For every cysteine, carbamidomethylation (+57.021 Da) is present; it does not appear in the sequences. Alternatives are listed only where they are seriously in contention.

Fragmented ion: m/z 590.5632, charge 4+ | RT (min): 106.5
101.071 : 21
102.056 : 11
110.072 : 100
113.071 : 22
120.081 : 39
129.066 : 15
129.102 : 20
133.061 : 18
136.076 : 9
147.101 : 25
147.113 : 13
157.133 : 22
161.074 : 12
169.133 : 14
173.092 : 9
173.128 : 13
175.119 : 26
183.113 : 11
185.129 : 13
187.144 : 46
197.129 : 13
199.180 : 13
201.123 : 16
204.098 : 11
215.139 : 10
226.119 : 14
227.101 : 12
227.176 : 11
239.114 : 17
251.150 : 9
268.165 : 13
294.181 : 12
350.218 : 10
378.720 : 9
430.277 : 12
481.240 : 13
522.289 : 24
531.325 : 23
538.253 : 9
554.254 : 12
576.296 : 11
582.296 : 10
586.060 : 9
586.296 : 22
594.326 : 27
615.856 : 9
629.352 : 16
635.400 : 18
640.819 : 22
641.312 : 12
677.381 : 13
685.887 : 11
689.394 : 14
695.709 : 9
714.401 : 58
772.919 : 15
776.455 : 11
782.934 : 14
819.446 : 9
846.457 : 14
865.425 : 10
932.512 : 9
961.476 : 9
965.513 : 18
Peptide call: EQHTWLHGLLSRPDAATALSR (0.90)
Elemental formula: C103H163N33O31; Precursor mass error: +1.9 ppm; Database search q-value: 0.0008
Peak identities:
101.071 : 21 = imm. Q
102.056 : 11 = a1
110.072 : 100 = imm. H
113.071 : 22 = none
120.081 : 39 = none
129.066 : 15 = none
129.102 : 20 = none
133.061 : 18 = none
136.076 : 9 = none
147.101 : 25 = none
147.113 : 13 = none
157.133 : 22 = none
161.074 : 12 = none
169.133 : 14 = none
173.092 : 9 = none
173.128 : 13 = none
175.119 : 26 = y1
183.113 : 11 = none
185.129 : 13 = none
187.144 : 46 = none
197.129 : 13 = none
199.180 : 13 = none
201.123 : 16 = none
204.098 : 11 = none
215.139 : 10 = none
226.119 : 14 = none
227.101 : 12 = none
227.176 : 11 = none
239.114 : 17 = none
251.150 : 9 = none
268.165 : 13 = none
294.181 : 12 = none
350.218 : 10 = none
378.720 : 9 = none
430.277 : 12 = none
481.240 : 13 = none
522.289 : 24 = y15^3
531.325 : 23 = none
538.253 : 9 = none
554.254 : 12 = none
576.296 : 11 = none
582.296 : 10 = none
586.060 : 9 = precursor-H2O^4
586.296 : 22 = none
594.326 : 27 = none
615.856 : 9 = none
629.352 : 16 = y12^2
635.400 : 18 = none
640.819 : 22 = none
641.312 : 12 = none
677.381 : 13 = y13-NH3^2
685.887 : 11 = y13^2
689.394 : 14 = y7
695.709 : 9 = none
714.401 : 58 = y14^2
772.919 : 15 = none
776.455 : 11 = none
782.934 : 14 = y15^2
819.446 : 9 = none
846.457 : 14 = none
865.425 : 10 = none
932.512 : 9 = y17^2
961.476 : 9 = none
965.513 : 18 = none

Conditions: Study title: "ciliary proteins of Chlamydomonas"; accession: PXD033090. The sample analysed here came from Chlamydomonas reinhardtii. Experimental condition: strain: 21gr (CC-1690, mt+); genotype: wild type; material: cilia. The proteins were cleaved with trypsin. Spectra were acquired by HCD fragmentation; the instrument was Q Exactive HF.